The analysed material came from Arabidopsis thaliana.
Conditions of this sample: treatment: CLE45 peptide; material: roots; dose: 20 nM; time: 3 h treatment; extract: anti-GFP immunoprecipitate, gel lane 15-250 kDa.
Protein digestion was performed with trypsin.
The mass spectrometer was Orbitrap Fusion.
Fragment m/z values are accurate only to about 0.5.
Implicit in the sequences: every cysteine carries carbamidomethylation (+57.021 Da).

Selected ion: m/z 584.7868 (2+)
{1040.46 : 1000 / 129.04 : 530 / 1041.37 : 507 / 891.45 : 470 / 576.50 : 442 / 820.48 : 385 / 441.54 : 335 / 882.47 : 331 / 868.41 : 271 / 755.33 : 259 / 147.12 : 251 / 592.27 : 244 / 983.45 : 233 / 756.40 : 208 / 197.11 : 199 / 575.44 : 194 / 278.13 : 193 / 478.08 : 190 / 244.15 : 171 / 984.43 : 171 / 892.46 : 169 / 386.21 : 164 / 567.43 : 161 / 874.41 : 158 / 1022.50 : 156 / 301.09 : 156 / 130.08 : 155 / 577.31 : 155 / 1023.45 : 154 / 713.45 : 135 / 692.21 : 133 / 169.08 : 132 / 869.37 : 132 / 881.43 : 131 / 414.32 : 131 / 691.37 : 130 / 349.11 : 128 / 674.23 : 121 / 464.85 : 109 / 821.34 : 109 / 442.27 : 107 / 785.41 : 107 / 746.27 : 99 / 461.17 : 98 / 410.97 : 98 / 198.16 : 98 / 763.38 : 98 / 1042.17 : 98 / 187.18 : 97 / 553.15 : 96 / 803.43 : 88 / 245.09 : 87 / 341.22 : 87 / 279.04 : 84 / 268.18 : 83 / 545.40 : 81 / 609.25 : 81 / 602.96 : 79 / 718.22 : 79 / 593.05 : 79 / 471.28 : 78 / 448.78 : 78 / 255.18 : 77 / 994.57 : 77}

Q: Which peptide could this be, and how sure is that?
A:
1. KGDIYNEAMK (confident, 99%)

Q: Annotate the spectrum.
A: 147.12 [y(1)], 278.13 [y(2)], 349.11 [y(3)], 478.08 [y(4)], 592.27 [y(5)], 755.33 [y(6)], 868.41 [y(7)], 983.45 [y(8)], 1040.46 [y(9)], 301.09 [b(3)], 414.32 [b(4)], 691.37 [b(6)], 820.48 [b(7)], 891.45 [b(8)], 1022.50 [b(9)], 129.04 [y(1)-H2O], 461.17 [y(4)-NH3], 169.08 [b(2)-NH3], 674.23 [b(6)-NH3], 803.43 [b(7)-NH3], 874.41 [b(8)-NH3], 386.21 [a(4)], 994.57 [a(9)], 821.34 [b(7) 13C], 869.37 [y(7) 13C], 892.46 [b(8) 13C], 984.43 [y(8) 13C], 1041.37 [y(9) 13C]